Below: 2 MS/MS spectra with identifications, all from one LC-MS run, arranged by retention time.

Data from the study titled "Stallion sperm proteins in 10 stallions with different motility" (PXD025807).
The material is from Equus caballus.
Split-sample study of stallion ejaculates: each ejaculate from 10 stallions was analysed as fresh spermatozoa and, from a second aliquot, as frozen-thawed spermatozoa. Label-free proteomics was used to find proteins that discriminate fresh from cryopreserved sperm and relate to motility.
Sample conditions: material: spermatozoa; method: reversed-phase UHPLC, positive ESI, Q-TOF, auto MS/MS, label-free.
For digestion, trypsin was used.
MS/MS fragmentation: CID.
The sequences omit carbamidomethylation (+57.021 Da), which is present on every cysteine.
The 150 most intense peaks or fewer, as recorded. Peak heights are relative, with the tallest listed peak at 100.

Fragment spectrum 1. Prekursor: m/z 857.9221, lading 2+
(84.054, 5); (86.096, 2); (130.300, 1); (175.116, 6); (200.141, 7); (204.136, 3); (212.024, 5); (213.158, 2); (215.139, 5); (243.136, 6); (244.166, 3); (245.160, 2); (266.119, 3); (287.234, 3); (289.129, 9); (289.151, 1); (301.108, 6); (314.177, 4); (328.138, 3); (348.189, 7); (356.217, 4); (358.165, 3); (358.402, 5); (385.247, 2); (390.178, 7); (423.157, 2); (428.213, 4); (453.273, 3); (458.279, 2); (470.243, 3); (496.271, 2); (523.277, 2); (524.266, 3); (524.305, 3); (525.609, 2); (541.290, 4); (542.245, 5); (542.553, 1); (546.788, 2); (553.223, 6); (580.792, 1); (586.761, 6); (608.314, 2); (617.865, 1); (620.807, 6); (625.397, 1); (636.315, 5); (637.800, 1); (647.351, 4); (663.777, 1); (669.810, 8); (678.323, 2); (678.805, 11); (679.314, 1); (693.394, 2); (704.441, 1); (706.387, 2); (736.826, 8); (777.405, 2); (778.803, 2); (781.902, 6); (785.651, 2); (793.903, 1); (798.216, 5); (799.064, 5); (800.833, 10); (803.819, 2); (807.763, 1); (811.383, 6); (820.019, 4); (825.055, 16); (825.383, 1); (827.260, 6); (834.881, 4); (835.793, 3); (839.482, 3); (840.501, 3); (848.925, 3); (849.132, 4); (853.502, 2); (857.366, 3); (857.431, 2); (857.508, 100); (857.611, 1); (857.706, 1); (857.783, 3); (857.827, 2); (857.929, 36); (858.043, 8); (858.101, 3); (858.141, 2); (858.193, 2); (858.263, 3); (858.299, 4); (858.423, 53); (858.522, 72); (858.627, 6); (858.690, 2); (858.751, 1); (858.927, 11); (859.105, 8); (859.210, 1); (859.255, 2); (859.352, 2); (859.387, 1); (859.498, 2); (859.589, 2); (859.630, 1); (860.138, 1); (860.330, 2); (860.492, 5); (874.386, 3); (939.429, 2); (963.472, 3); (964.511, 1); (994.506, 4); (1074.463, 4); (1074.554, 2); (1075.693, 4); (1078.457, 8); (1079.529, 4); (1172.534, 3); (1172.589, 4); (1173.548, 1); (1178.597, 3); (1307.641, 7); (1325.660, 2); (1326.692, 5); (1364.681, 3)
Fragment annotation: 175.12 -> y1 +R | 777.41 -> y7 | 1079.53 -> y10 +SQS | 1178.60 -> y11 +V | 1325.66 -> y12 +F | 289.13 -> b2 +CK | 390.18 -> b3 +T | 636.32 -> b5 +FV | 580.79 -> y11-H2O(2+) | 1307.64 -> y12-H2O | 848.93 -> prec-H2O(2+) | 86.10 -> imm L/I
First choice: CKTFVSQSSDLSSLR
Confidence in the match: 0.90
Precursor error: -3.5 ppm
Precursor neutral mass: 1713.830 Da

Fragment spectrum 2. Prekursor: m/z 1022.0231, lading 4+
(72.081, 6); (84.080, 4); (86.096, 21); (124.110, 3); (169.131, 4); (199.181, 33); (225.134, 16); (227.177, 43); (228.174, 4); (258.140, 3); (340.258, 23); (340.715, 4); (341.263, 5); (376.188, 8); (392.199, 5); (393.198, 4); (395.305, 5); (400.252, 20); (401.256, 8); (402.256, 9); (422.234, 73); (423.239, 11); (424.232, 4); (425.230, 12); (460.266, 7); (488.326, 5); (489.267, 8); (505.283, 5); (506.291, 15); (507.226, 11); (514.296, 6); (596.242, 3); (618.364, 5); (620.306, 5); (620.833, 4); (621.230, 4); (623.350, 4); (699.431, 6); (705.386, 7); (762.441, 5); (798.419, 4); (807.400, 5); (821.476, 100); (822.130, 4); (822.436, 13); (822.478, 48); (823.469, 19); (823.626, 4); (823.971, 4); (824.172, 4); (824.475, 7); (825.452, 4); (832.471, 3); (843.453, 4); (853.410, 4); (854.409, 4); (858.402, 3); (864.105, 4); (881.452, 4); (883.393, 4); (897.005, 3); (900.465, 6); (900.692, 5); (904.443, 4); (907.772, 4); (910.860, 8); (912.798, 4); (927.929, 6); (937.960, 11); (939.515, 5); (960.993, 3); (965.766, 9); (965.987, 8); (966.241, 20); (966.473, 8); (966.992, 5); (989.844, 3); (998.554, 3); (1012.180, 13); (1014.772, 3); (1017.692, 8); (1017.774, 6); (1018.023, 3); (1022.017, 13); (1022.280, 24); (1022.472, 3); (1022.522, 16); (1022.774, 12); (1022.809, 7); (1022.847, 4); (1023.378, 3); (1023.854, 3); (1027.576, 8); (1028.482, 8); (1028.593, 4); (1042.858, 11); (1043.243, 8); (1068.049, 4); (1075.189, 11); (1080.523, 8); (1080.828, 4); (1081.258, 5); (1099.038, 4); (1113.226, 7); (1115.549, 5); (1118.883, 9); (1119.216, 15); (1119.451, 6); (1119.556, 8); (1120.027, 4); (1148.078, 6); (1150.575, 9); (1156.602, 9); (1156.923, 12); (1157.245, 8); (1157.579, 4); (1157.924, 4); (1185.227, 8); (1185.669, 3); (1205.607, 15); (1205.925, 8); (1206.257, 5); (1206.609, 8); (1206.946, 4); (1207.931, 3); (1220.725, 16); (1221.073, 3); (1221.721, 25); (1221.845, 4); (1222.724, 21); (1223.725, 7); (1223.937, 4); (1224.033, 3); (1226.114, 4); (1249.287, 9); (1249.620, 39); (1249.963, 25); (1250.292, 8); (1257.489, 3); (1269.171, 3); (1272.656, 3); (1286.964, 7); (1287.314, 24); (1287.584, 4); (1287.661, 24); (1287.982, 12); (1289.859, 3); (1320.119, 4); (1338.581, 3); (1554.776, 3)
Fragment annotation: 1027.58 -> y9 | 514.30 -> y9(2+) | 1185.67 -> y11 +GT | 705.39 -> y13(2+) +HS | 1068.05 -> y19(2+) | 1148.08 -> y20(2+) +C | 912.80 -> y24(3+) | 1042.86 -> y27(3+) +CTE | 1118.88 -> y29(3+) +DI | 1156.60 -> y30(3+) +L | 1205.61 -> y31(3+) +F | 1249.29 -> y32(3+) +M | 1286.96 -> y33(3+) +L | 227.18 -> b2 +IL | 340.26 -> b3 +L | 618.36 -> b5 +MF | 258.14 -> y2-H2O | 505.28 -> y9-H2O(2+) | 1554.78 -> y27-H2O(2+) | 199.18 -> a2 | 1017.77 -> prec-NH3(4+) | 376.19 -> FLD internal | 392.20 -> LMF internal | 507.23 -> MFLD internal | 72.08 -> imm V | 84.08 -> imm K-NH3 | 86.10 -> imm L/I | 341.26 -> b3+i | 1018.02 -> prec-NH3(4+)+i | 1119.22 -> y29(3+)+i | 1119.56 -> y29(3+)+2i
First choice: ILLMFLDICTELSKLCQHFEALHSGTPVTNNLLEK
Confidence in the match: 0.90
Precursor error: -5.0 ppm
Precursor neutral mass: 4084.063 Da